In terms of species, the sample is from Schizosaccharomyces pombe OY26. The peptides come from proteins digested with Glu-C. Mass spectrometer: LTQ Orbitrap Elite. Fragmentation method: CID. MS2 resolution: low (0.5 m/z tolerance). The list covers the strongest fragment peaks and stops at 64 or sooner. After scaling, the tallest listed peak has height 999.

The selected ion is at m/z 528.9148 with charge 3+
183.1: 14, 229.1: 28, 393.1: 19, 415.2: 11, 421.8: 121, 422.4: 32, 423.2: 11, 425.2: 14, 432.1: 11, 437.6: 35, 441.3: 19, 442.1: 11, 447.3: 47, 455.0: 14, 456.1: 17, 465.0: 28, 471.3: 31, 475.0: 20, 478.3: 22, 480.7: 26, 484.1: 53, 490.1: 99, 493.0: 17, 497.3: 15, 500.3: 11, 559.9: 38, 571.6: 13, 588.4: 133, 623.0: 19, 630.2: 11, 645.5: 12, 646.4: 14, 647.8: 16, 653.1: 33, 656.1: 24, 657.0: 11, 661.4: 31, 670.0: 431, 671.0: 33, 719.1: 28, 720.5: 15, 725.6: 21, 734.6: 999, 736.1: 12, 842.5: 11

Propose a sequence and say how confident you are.
AHKKC(cam)MAQYGYEV 0.99

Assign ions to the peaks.
| m/z | ion |
|---|---|
| 229.1 | y2-H2O+ |
| 447.3 | b4-H2O+ |
| 478.3 | b8++ |
| 490.1 | b12+++ |
| 559.9 | b9++ |
| 588.4 | b10++ |
| 670.0 | b11++ |
| 734.6 | b12++ |

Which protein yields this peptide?
Cytochrome c oxidase copper chaperone (cox17, Q9P7Z7), residues 58 to 70.

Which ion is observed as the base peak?
m/z 734.6 corresponds to b12++, i.e. the first 12 residues (AHKKCMAQYGYE), charge 2+.